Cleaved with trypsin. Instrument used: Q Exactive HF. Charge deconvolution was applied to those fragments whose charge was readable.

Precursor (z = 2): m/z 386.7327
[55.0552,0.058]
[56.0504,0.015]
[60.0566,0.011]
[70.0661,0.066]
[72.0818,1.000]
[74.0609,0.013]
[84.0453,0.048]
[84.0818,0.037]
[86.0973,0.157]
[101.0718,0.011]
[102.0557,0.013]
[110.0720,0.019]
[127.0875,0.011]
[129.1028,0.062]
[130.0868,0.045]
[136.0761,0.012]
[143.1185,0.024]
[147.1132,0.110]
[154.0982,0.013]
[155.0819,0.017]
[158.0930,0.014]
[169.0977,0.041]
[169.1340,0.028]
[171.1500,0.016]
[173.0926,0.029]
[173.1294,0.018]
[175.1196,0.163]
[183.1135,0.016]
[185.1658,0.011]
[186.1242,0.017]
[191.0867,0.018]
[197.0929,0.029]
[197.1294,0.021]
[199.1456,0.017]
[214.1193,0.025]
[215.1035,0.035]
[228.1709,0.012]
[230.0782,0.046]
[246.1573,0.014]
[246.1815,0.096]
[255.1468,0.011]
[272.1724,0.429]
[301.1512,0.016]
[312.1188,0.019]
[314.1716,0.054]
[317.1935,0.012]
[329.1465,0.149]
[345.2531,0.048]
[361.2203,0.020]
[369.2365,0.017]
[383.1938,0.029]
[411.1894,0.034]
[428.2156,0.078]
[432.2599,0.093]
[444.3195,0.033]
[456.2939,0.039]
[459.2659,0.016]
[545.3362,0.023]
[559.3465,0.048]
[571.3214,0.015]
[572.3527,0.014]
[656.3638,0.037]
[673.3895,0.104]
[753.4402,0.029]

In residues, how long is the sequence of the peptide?
7 residues long.

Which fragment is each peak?
147.1132 (y1 +K); 246.1815 (y2 +V); 345.2531 (y3 +V); 444.3195 (y4 +V); 559.3465 (y5 +D); 673.3895 (y6 +N); 214.1193 (b2 +VN); 329.1465 (b3 +D); 428.2156 (b4 +V); 129.1028 (y1-H2O); 130.0868 (y1-NH3); 228.1709 (y2-H2O); 656.3638 (y6-NH3); 197.0929 (b2-NH3); 312.1188 (b3-NH3); 411.1894 (b4-NH3); 186.1242 (a2); 301.1512 (a3); 171.1500 (int. VV-CO); 199.1456 (int. VV); 215.1035 (int. DV); 230.0782 (int. ND); 314.1716 (int. DVV); 72.0818 (imm. V); 84.0818 (imm. K-NH3)

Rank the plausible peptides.
1) VNDVVVK (very high)

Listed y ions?
y1, y2, y3, y4, y5 and y6.

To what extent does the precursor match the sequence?
Referenced to the computed m/z of 386.7318, the error is +2.3 ppm.